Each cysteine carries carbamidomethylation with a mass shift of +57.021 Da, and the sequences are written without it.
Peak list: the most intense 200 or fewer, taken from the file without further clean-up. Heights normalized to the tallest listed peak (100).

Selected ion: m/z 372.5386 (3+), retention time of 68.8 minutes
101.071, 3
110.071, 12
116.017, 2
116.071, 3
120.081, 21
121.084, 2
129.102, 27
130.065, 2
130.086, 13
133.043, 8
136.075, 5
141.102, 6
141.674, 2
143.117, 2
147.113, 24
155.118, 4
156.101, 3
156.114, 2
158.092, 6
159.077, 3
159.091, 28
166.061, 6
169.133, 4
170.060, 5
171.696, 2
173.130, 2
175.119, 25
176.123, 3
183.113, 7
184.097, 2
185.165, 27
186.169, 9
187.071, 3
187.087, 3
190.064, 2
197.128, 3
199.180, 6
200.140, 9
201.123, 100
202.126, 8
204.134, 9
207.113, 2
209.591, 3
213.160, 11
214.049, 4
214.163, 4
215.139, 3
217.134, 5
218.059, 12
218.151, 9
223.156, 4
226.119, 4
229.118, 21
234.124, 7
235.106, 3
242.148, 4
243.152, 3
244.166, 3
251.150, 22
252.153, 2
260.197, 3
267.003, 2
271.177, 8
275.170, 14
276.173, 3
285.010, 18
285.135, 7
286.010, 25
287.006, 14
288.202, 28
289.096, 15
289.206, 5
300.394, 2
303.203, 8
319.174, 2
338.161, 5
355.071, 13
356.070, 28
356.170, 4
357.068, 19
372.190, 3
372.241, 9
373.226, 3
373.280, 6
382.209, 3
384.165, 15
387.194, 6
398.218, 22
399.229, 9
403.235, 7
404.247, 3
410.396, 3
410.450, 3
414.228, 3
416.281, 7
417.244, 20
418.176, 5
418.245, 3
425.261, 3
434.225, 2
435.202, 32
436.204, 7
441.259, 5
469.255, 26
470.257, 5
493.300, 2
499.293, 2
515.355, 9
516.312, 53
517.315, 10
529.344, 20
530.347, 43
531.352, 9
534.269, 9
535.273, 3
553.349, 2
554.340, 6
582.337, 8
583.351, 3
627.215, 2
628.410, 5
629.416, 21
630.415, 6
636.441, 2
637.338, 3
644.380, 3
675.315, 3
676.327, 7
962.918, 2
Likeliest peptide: IHFALVCGAK, firm
Calculated monoisotopic mass: 1114.5957 Da
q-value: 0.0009
Measured neutral mass: 1114.594 Da
Matched peaks: 110.071 is Imm-H; 120.081 is Imm-F; 121.084 is Imm-F isotope; 129.102 is y_1-H2O; 130.086 is y_1-NH3; 133.043 is Imm-C(cam); 147.113 is y_1; 200.140 is y_2-H2O; 201.123 is y_2-NH3; 202.126 is y_2-NH3 isotope; 209.591 is y_4-NH3++; 218.151 is y_2; 223.156 is a_2; 251.150 is b_2; 252.153 is b_2 isotope; 275.170 is y_3; 276.173 is y_3 isotope; 289.096 is internal CGA; 356.170 is internal HFA; 398.218 is b_3; 418.176 is y_4-NH3; 435.202 is y_4; 436.204 is y_4 isotope; 441.259 is a_4; 469.255 is b_4; 470.257 is b_4 isotope; 534.269 is y_5; 535.273 is y_5 isotope; 554.340 is a_5; 582.337 is b_5

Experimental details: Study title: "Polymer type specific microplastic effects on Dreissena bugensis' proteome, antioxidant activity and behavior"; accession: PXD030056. The analysed material came from Dreissena rostriformis bugensis. Conditions of this sample: material: digestive gland. The proteins were cleaved with trypsin. These spectra were measured on Q Exactive HF-X.